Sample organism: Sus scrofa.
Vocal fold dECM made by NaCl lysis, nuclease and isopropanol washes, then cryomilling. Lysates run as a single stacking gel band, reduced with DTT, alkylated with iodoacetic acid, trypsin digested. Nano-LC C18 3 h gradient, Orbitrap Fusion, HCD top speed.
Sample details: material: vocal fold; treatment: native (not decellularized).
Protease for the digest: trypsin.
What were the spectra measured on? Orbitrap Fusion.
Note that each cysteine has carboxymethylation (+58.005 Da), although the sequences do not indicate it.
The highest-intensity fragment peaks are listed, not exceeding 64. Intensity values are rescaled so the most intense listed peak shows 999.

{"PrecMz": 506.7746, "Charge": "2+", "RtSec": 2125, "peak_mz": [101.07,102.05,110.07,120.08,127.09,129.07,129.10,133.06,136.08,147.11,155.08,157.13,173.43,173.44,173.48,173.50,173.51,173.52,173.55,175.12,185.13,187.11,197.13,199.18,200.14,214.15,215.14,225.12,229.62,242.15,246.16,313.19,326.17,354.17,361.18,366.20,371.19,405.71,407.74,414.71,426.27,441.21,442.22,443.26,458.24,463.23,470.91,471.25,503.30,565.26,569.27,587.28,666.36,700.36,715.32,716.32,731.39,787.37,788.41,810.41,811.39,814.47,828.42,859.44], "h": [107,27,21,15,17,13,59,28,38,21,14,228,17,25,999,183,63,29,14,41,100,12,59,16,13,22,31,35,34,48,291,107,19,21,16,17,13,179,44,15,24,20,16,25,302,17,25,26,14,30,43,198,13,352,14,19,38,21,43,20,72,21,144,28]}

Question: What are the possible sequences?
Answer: ALQLEPDAR
Probability correct: 99%

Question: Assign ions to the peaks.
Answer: 101.07 = imm Q, 102.05 = imm E, 157.13 = a2, 175.12 = y1, 185.13 = b2, 214.15 = internal-LQ-CO, 229.62 = y4^2, 242.15 = internal-LQ, 246.16 = y2, 313.19 = b3, 361.18 = y3, 371.19 = internal-QLE, 405.71 = y7-H2O^2, 414.71 = y7^2, 426.27 = b4, 441.21 = y4-NH3, 458.24 = y4, 569.27 = y5-H2O, 587.28 = y5, 700.36 = y6, 810.41 = y7-H2O, 811.39 = y7-NH3, 828.42 = y7

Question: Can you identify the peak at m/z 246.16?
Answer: m/z 246.16 is labelled y2, which refers to the last 2 residues (AR), charge 1+.

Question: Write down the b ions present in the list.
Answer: b2, b3 and b4.

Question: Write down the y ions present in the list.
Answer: y1, y2, y3, y4, y5, y6 and y7.

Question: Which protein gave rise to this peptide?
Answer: Collagen alpha-1(XVIII) chain (COL18A1, A0A286ZIL9), residues 619 to 627; the same sequence is also encoded elsewhere (other genes: 16).